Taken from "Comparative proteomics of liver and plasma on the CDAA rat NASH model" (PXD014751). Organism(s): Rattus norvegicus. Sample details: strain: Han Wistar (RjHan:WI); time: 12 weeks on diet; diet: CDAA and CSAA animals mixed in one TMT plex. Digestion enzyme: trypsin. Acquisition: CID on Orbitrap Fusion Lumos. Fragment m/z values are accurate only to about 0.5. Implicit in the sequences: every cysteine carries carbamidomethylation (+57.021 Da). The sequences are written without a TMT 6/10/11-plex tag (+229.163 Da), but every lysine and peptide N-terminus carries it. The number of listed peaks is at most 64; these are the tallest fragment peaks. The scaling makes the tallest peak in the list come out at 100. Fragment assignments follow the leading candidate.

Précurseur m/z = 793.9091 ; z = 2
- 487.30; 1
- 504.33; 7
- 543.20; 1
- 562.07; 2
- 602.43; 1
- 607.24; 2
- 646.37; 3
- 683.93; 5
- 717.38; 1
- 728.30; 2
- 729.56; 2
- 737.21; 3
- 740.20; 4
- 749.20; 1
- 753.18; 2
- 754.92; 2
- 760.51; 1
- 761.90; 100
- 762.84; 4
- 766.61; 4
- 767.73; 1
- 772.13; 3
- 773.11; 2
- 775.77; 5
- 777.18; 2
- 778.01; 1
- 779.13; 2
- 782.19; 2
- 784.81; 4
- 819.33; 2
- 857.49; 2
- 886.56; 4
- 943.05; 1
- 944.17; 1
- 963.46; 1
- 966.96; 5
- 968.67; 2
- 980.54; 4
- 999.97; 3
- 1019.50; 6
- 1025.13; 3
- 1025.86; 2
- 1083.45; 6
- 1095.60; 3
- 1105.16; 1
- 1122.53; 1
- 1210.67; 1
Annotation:
504.33  y2
607.24  b3
980.54  y6
1083.45  b7
1095.60  y7
Peptide matches: {"M(+15.99)DDLTFDQK": 0.90}
Precursor error: -1.7 ppm | Matched intensity: 9% | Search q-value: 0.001 | Taxon: Rattus norvegicus | Observed mass: 1585.804 Da | Order taken from the database: M1-D2, L4-D7, Q8-K9